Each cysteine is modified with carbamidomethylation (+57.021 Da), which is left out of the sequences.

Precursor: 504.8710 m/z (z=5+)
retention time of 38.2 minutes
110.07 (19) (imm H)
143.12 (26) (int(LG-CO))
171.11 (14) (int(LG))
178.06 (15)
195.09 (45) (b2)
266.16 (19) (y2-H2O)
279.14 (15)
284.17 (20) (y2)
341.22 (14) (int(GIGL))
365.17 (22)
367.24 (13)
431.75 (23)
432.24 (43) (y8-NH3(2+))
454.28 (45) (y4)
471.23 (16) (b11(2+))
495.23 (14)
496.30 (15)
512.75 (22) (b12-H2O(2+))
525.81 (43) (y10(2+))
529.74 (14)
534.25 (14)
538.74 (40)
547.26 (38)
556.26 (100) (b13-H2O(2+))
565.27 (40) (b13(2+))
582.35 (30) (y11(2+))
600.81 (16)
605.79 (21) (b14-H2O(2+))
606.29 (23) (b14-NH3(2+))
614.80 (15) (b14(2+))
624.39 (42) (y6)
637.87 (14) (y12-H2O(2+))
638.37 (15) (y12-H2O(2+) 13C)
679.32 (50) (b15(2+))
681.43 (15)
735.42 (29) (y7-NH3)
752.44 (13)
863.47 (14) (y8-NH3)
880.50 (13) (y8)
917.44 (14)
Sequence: GHGGGRHGPAGTSVELGLQQGIGLHK
Estimated probability: 0.90
Could also be: none found
Molecular formula: C107H174N38O33
Explained intensity: 72%
Cleavages seen: 10 of 25
Species: Homo sapiens
Residues the ladder does not order: G1-H2, G3-G11, T12-S13, G17-L18, G21-I22, G23-L24, H25-K26

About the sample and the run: Organism: Homo sapiens. The proteins had been digested by trypsin. Precursors were fragmented using HCD.